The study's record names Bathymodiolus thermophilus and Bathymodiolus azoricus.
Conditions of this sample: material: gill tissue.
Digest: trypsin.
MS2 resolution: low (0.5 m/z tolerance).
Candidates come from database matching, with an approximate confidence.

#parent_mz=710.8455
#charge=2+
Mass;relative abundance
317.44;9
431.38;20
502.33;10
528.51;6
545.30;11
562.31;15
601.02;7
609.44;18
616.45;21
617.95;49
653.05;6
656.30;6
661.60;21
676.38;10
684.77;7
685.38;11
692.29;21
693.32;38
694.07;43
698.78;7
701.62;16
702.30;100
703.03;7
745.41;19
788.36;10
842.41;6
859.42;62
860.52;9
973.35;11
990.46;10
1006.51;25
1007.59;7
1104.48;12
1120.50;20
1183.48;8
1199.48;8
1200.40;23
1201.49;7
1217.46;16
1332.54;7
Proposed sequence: VSNNFNENANLGK, 99%
PTMs: none
Chemical formula: C59H93N19O22
Backbone bonds with an ion: 11 of 12
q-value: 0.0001
Fragment ions:
mz,ion
317.44,y3
431.38,y4
502.33,y5
545.30,b5-NH3
562.31,b5
616.45,y6
617.95,y11^2+
661.60,y12^2+
676.38,b6
702.30,prec-H2O^2+
745.41,y7
788.36,b7-NH3
842.41,y8-NH3
859.42,y8
860.52,y8 M+1
973.35,b9-NH3
990.46,b9
1006.51,y9
1007.59,y9 M+1
1104.48,b10
1120.50,y10
1199.48,b11-H2O
1217.46,b11